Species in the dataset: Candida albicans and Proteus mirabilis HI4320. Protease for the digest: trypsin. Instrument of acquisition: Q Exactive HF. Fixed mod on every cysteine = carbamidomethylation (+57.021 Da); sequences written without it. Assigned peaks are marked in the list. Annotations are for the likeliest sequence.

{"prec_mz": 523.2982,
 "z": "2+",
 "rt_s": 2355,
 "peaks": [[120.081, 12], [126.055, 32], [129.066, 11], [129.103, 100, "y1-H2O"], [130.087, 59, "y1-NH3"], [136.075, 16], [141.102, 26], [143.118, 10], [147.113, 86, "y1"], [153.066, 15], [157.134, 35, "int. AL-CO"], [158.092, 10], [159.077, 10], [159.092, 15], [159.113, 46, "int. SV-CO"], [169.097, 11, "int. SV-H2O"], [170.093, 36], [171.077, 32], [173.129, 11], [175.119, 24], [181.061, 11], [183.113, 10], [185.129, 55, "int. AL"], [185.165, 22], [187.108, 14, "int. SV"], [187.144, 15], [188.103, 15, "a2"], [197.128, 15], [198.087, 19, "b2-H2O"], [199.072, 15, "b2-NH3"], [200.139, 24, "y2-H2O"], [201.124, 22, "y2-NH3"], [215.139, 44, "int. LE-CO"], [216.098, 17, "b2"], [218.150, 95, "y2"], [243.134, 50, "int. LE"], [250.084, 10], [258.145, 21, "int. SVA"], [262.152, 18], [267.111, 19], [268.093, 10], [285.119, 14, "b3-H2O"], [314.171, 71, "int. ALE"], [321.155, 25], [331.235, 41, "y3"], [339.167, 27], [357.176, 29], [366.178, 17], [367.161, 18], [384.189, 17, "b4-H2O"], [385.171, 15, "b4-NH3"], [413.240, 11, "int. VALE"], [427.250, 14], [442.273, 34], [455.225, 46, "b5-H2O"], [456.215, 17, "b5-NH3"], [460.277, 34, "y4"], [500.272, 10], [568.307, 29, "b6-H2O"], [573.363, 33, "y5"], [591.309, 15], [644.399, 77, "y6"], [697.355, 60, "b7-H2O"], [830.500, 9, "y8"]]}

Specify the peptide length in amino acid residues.
10 residues long.

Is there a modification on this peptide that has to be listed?
No.

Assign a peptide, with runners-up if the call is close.
QSSVALEIAK (confident)

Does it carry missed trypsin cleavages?
Missed sites: 0.